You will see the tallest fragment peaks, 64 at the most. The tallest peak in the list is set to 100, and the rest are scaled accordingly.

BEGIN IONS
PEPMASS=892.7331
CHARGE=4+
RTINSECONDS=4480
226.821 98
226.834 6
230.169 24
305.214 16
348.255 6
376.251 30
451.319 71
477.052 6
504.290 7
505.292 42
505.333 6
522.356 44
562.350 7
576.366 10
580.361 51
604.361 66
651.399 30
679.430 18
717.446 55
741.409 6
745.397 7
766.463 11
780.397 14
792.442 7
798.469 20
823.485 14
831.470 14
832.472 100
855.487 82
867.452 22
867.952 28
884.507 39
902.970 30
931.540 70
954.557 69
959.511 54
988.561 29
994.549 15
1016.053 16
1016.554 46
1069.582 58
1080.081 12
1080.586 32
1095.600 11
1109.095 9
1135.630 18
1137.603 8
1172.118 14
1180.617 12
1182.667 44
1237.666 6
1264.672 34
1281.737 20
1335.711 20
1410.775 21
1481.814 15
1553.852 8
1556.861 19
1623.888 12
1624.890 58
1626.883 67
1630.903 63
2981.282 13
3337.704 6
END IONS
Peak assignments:
- 451.319: y1
- 580.361: y2
- 679.430: y3
- 766.463: y4
- 823.485: y5
- 994.549: y7
- 1095.600: y8
- 505.333: b2
- 867.452: b13 2+
- 902.970: b14 2+
- 959.511: b15 2+
- 1016.053: b16 2+
- 1080.081: b17 2+
- 1180.617: b20 2+
- 562.350: y2-H2O
- 1335.711: y11-NH3
- 1137.603: y20-H2O 2+
- 1172.118: b20-NH3 2+
- 305.214: whole tag
- 867.952: b13 2+ M+1
Leading candidate: (tmtpro)-TVNNDTLTIREGDALLQGGSLTGNGSVEK(tmtpro) (high, 99%)
PTMs: a TMTpro tag on the N-terminus and a TMTpro tag on K29 | Calculated mass: 3566.9037 Da

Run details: Protein cleavage by trypsin. The measurements were made on Orbitrap Fusion Lumos.